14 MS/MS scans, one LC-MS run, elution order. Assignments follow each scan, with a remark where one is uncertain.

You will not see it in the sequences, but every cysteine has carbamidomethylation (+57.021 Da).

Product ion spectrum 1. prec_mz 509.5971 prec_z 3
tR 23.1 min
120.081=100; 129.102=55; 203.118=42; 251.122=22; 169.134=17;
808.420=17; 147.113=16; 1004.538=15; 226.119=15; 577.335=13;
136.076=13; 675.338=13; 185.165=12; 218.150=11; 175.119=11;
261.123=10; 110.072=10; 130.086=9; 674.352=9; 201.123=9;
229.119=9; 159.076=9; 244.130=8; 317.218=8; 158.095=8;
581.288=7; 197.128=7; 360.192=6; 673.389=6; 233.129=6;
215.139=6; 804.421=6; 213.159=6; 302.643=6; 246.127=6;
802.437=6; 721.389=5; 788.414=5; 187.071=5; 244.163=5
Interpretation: FMDKPVSGSPYVAK selected as M+1
Estimated confidence: secure, 99%
Source protein: Filamin (EmuJ_000859700, A0A068YFL8)
Marked peaks: y1 at 147.113; y2 at 218.150; y3 at 317.218; y5 at 577.335; y7 at 721.389; y8 at 808.420; y10 at 1004.538; y1-H2O at 129.102; y1-NH3 at 130.086; y2-NH3 at 201.123; a2 at 251.122; int. PV-CO at 169.134; int. PV at 197.128; int. PY-CO at 233.129; int. DK at 244.130; int. PY at 261.123; int. PYV at 360.192; F immonium at 120.081; Y immonium at 136.076

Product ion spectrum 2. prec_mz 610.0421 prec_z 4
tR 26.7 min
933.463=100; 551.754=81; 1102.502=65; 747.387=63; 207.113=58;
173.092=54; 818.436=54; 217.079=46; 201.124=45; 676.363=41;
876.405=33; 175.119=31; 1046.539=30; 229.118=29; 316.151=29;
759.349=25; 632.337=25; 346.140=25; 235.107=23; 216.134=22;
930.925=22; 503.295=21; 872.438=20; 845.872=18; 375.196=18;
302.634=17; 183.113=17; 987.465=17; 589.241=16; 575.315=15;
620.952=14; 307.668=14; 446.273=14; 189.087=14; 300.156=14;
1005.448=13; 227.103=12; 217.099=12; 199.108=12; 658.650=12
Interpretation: FSEVLGLSKEEDPEEDEKAER selected as M+1
Estimated confidence: secure, 99%
Source protein: Tegumental antigen (EmuJ_001193900, A0A068XYS2)
Marked peaks: y1 at 175.119; y3 at 375.196; y4 at 503.295; y5 at 632.337; y7 at 876.405; y8 at 1005.448; y9 at 1102.502; y9++ at 551.754; y14++ at 845.872; y16++ at 930.925; y16+++ at 620.952; y17++ at 987.465; y17+++ at 658.650; b2 at 235.107; y5-H2O++ at 307.668; b2-H2O at 217.099; b3-H2O at 346.140; a2 at 207.113; int. LS-H2O at 183.113; int. PE-CO at 199.108; int. LS at 201.124; int. SK at 216.134; int. PE at 227.103; int. EV at 229.118; int. SEV at 316.151

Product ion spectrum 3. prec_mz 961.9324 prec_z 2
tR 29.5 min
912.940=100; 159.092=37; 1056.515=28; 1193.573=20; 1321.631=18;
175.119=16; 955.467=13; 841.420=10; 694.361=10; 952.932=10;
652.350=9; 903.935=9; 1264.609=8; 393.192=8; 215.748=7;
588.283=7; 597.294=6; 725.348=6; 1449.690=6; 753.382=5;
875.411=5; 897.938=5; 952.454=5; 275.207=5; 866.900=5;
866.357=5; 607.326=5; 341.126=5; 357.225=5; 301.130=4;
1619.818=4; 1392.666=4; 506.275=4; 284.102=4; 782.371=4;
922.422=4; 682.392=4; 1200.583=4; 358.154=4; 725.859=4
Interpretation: GDWNGAGAHTNFSTLSMR selected as M+1
Estimated confidence: secure, 99%
Source protein: Glutamine synthetase (EmuJ_000959900, A0A068YI65)
Marked peaks: y1 at 175.119; y3 at 393.192; y4 at 506.275; y5 at 607.326; y6 at 694.361; y7 at 841.420; y8 at 955.467; y9 at 1056.515; y10 at 1193.573; y10++ at 597.294; y11 at 1264.609; y12 at 1321.631; y13 at 1392.666; y14 at 1449.690; y14++ at 725.348; y15++ at 782.371; y16++ at 875.411; b9 at 866.357; y10-H2O++ at 588.283; y16-NH3++ at 866.900; b3-H2O at 341.126; int. WN at 301.130; int. WNG at 358.154; W immonium at 159.092

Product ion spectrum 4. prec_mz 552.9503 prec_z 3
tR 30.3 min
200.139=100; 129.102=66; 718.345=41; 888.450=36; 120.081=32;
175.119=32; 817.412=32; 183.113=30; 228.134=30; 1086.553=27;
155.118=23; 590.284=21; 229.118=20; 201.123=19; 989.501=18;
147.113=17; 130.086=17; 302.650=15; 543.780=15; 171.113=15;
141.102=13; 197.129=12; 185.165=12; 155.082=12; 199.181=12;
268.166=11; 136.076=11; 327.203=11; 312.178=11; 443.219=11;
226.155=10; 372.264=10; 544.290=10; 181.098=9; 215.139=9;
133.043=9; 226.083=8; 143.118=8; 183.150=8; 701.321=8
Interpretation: NLVENPTAVQFMHR selected as M+1
Estimated confidence: secure, 99%
Source protein: Cytochrome c oxidase subunit XV assembly (EmuJ_000451100, A0A068XXX4)
Marked peaks: y1 at 175.119; y2 at 312.178; y3 at 443.219; y4 at 590.284; y5 at 718.345; y6 at 817.412; y7 at 888.450; y8 at 989.501; y9 at 1086.553; y9++ at 543.780; b2 at 228.134; b3 at 327.203; y5-NH3 at 701.321; a2 at 200.139; int. AV-CO at 143.118; int. AV at 171.113; int. VE-CO at 201.123; int. VE at 229.118; F immonium at 120.081

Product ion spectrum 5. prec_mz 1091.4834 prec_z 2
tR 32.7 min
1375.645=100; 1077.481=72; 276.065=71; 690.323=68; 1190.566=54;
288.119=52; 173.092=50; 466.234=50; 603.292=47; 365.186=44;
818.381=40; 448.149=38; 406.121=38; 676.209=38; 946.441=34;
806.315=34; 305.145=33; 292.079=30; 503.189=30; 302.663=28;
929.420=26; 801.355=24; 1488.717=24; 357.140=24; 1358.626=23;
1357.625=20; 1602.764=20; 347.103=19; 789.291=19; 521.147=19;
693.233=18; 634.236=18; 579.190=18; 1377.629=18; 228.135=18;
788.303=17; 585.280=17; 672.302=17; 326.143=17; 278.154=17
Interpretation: TADCMNLGQLMQQSHTSMK selected as M+1
Estimated confidence: secure, 99%
Source protein: Galactokinase (EmuJ_001142200, A0A068YNQ2)
Marked peaks: y2 at 278.154; y3 at 365.186; y4 at 466.234; y5 at 603.292; y6 at 690.323; y7 at 818.381; y8 at 946.441; y9 at 1077.481; y10 at 1190.566; y12 at 1375.645; y13 at 1488.717; y14 at 1602.764; b2 at 173.092; b3 at 288.119; b4 at 448.149; b5 at 579.190; b6 at 693.233; b7 at 806.315; y5-H2O at 585.280; y7-NH3 at 801.355; y8-NH3 at 929.420; y12-H2O at 1357.625; y12-NH3 at 1358.626; b6-NH3 at 676.209; b7-H2O at 788.303; b7-NH3 at 789.291; int. NL at 228.135; int. DC at 276.065; int. CM at 292.079; int. SHT at 326.143; int. ADC at 347.103; int. CMN at 406.121; int. DCMN at 521.147

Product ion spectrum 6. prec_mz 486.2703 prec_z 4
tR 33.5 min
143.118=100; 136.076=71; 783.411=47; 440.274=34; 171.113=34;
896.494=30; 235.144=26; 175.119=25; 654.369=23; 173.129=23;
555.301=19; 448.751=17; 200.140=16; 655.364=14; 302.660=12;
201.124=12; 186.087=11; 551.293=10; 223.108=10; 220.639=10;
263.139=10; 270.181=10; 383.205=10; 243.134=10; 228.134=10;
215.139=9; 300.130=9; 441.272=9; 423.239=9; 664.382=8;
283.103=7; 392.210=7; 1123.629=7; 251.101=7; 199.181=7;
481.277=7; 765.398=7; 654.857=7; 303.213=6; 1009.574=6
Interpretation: GIVYSLGQNLIEVDHKR selected as M+1
Estimated confidence: secure, 99%
Source protein: Sulfide:quinone oxidoreductase, mitochondrial (EmuJ_001157900, A0A068YGQ7)
Marked peaks: y1 at 175.119; y2 at 303.213; y3 at 440.274; y3++ at 220.639; y4 at 555.301; y5 at 654.369; y6 at 783.411; y6++ at 392.210; y7 at 896.494; y7++ at 448.751; y8 at 1009.574; y9 at 1123.629; y11++ at 654.857; b2 at 171.113; b3 at 270.181; y6-H2O at 765.398; y6-H2O++ at 383.205; a2 at 143.118; int. SL-CO at 173.129; int. GQ at 186.087; int. NL-CO at 200.140; int. SL at 201.124; int. IE-CO at 215.139; int. YS-CO at 223.108; int. NL at 228.134; int. VY-CO at 235.144; int. IE at 243.134; int. YS at 251.101; int. VY at 263.139; int. GQN at 300.130; Y immonium at 136.076; y11++ M+1 at 655.364

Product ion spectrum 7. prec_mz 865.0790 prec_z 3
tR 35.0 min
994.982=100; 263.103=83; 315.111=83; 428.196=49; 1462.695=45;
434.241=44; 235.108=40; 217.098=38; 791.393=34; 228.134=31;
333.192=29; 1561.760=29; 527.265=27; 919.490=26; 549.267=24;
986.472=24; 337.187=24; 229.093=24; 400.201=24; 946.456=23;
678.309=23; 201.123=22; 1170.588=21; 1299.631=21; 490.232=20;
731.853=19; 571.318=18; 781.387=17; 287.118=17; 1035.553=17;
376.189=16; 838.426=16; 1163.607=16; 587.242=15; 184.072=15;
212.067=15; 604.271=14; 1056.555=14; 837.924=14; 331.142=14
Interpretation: FDINNPGCIVYENHKLEDTWK selected as M+1
Estimated confidence: secure, 99%
Source protein: Aldo keto reductase family 1 member B4 (EmuJ_000156400, A0A087VZW9)
Marked peaks: y2 at 333.192; y3 at 434.241; y4 at 549.267; y5 at 678.309; y6 at 791.393; y7 at 919.490; y8 at 1056.555; y9 at 1170.588; y10 at 1299.631; y11 at 1462.695; y11++ at 731.853; y12 at 1561.760; y12++ at 781.387; y13++ at 837.924; y15++ at 946.456; y16++ at 994.982; b2 at 263.103; b3 at 376.189; b4 at 490.232; b5 at 604.271; y5-NH3++ at 331.142; y16-NH3++ at 986.472; b5-NH3 at 587.242; a2 at 235.108; int. IN at 228.134; int. NN at 229.093; int. PGC at 315.111; int. PGCI at 428.196; int. PGCIV at 527.265; y13++ M+1 at 838.426

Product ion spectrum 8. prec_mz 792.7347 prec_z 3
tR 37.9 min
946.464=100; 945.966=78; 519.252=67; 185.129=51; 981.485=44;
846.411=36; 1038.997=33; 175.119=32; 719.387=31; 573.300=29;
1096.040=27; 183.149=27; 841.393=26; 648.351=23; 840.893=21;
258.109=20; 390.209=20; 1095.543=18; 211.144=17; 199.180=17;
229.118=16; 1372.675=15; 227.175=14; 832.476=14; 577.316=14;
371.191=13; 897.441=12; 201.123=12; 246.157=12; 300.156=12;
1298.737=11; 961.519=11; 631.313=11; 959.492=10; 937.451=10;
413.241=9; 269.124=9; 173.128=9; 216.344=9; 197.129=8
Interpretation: LNFHAESISNGSSAELAASLMAR
Estimated confidence: probable, 90%
Mass error: +11.9 ppm | Source protein: Probable imidazolonepropionase (EmuJ_001045500, A0A068YKP8)
Marked peaks: y1 at 175.119; y2 at 246.157; y5 at 577.316; y6 at 648.351; y7 at 719.387; y8 at 832.476; y9 at 961.519; y18++ at 897.441; b9-H2O at 981.485

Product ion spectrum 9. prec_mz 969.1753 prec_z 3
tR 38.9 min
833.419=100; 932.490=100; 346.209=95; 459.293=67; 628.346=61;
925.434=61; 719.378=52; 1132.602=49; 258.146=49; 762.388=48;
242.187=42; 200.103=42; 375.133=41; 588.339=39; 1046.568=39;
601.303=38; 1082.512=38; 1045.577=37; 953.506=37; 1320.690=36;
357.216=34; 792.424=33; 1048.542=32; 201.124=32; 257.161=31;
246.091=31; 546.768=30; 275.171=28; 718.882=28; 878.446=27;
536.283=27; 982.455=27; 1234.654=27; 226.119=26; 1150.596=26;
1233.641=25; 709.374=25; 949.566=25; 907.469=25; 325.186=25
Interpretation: LKDLQTLHAQASEFSTSLVNMEIAQK selected as M+3
Estimated confidence: probable, 95%
Source protein: Dynactin subunit (EmuJ_000871600, A0A068YCT6)
Marked peaks: y2 at 275.171; y3 at 346.209; y4 at 459.293; y5 at 588.339; y6 at 719.378; y7 at 833.419; y8 at 932.490; y9 at 1045.577; y10 at 1132.602; y11 at 1233.641; y12 at 1320.690; b2 at 242.187; b3 at 357.216; y2-H2O at 257.161; y2-NH3 at 258.146; b13-H2O++ at 709.374; int. AQ at 200.103; int. SL at 201.124; int. NM at 246.091; int. NME at 375.133; y11 M+1 at 1234.654

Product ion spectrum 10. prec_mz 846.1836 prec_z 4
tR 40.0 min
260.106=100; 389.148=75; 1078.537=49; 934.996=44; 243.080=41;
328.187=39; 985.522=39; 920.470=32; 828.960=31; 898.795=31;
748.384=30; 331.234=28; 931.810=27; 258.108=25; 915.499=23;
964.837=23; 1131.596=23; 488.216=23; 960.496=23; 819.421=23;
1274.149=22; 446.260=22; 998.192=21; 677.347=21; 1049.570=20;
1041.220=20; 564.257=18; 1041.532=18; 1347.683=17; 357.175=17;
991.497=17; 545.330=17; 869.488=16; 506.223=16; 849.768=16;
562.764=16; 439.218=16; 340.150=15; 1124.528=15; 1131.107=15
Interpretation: MQEVVVFGNDYKTPDGTGIRDYIHVVDLAK selected as M+2
Estimated confidence: secure, 99%
Source protein: UDP-glucose 4-epimerase (EmuJ_000984800, A0A068YIL7)
Marked peaks: y3 at 331.234; y4 at 446.260; y5 at 545.330; y15++ at 828.960; y17++ at 934.996; y18++ at 985.522; y19++ at 1049.570; y20++ at 1131.107; y23++ at 1274.149; y23+++ at 849.768; y24++ at 1347.683; y24+++ at 898.795; y25+++ at 931.810; y26+++ at 964.837; b2 at 260.106; b3 at 389.148; b4 at 488.216; b29+++ at 1078.537; b2-NH3 at 243.080; int. QE at 258.108; int. EVV at 328.187; int. QEV at 357.175

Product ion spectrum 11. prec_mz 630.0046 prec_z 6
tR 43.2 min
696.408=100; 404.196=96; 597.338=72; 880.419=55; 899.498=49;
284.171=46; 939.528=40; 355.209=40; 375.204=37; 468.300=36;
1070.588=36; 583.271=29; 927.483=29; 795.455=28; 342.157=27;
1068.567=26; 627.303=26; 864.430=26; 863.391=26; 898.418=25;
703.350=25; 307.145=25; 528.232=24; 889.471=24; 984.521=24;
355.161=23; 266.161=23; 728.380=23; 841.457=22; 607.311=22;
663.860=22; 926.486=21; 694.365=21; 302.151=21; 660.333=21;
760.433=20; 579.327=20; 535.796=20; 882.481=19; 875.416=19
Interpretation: NIFVEGYGLLGSPGFMKDQAKPLLQEGSVVEIAHK selected as M+3
Estimated confidence: probable, 90%
Source protein: Aldo keto reductase family 1 member B4 (EmuJ_000156300, A0A087VZT1)
Marked peaks: y2 at 284.171; y3 at 355.209; y4 at 468.300; y5 at 597.338; y6 at 696.408; y9 at 939.528; y10 at 1068.567; y14++ at 760.433; y23+++ at 841.457; y25+++ at 889.471; b3 at 375.204; b6 at 660.333; b8 at 880.419; y2-H2O at 266.161; y5-H2O at 579.327; b8-NH3 at 863.391; int. PGF at 302.151

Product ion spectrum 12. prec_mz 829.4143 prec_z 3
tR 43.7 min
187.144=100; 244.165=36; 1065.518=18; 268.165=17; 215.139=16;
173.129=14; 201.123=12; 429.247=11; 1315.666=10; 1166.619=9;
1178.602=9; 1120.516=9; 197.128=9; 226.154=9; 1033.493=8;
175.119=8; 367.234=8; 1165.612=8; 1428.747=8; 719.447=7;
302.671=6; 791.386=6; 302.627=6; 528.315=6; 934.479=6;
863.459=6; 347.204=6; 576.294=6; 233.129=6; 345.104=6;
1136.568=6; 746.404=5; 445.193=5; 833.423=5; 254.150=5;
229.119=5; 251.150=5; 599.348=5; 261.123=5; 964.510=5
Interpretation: TLDDNWAQILHISDTYAVGQPK selected as M+1
Estimated confidence: uncertain, 40%
Could also be: TLDDN[Deamidated]WAQILHISDTYAVGQPK - outside chance, 35%; TLDDNWAQ[Deamidated]ILHISDTYAVGQPK - outside chance, 25%
Source protein: Signal transducing adaptor molecule (EmuJ_000305200, A0A068Y1Z4)
Marked peaks for the leading candidate: y2 at 244.165; y4 at 429.247; y5 at 528.315; y6 at 599.348; y8 at 863.459; y10 at 1065.518; y11 at 1178.602; y12 at 1315.666; y13 at 1428.747; b2 at 215.139; b4 at 445.193; y2-H2O at 226.154; b2-H2O at 197.128; a2 at 187.144; int. IS-CO at 173.129; int. IS at 201.123; int. LD at 229.119; int. LH at 251.150; int. DDN at 345.104

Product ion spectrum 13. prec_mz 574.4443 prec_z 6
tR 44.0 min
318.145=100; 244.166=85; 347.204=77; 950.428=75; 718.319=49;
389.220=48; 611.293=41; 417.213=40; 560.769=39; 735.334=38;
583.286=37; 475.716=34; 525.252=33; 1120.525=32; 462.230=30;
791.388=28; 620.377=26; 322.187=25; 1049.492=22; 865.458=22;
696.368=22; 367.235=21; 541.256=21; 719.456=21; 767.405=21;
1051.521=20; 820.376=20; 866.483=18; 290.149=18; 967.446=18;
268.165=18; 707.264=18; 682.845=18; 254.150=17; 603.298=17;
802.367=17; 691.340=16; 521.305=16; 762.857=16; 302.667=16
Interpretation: GPYVWDVEGNKYLDFLSAYTAVSQGHCHPK selected as M+3
Estimated confidence: probable, 85%
Source protein: Ornithine aminotransferase (EmuJ_001032200, U6I0U1)
Marked peaks: y2 at 244.166; y4 at 541.256; y6 at 735.334; y8 at 950.428; y8++ at 475.716; y9 at 1049.492; y9++ at 525.252; y10 at 1120.525; y10++ at 560.769; y11++ at 611.293; b3 at 318.145; b4 at 417.213; b5 at 603.298; b6 at 718.319; y14-H2O++ at 762.857; a3 at 290.149; a4 at 389.220

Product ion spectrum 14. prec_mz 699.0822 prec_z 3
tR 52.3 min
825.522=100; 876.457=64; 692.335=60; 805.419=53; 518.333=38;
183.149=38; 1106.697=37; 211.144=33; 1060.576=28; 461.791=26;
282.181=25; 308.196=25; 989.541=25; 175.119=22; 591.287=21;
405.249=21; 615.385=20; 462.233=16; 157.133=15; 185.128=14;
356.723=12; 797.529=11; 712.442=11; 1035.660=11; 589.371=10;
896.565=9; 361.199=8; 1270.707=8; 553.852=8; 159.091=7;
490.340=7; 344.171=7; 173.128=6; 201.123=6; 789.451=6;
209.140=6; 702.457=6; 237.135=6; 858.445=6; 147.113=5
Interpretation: LPPPIPPLPIAIALTETWR
Estimated confidence: probable, 85%
Mass error: +0.3 ppm | Source protein: FCH domain only protein 2 (EmuJ_001098700, A0A068YF84)
Marked peaks: y1 at 175.119; y2 at 361.199; y4 at 591.287; y5 at 692.335; y6 at 805.419; y7 at 876.457; y8 at 989.541; y9 at 1060.576; y11 at 1270.707; y14++ at 789.451; b2 at 211.144; b3 at 308.196; b4 at 405.249; b5 at 518.333; b6 at 615.385; b7 at 712.442; b8 at 825.522; b10 at 1035.660; b11 at 1106.697; y2-NH3 at 344.171; y7-H2O at 858.445; a2 at 183.149; a5 at 490.340; a8 at 797.529; int. IA-CO at 157.133; int. IA at 185.128; int. PIA at 282.181; int. PPLPIA at 589.371; W immonium at 159.091

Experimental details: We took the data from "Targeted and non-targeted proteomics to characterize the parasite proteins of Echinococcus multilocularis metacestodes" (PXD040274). Derived from Echinococcus multilocularis. Conditions of this sample: material: metacestode vesicle tissue; method: nanoLC C18, Q Exactive, data-dependent label-free. Enzyme: trypsin. The method of fragmentation was HCD.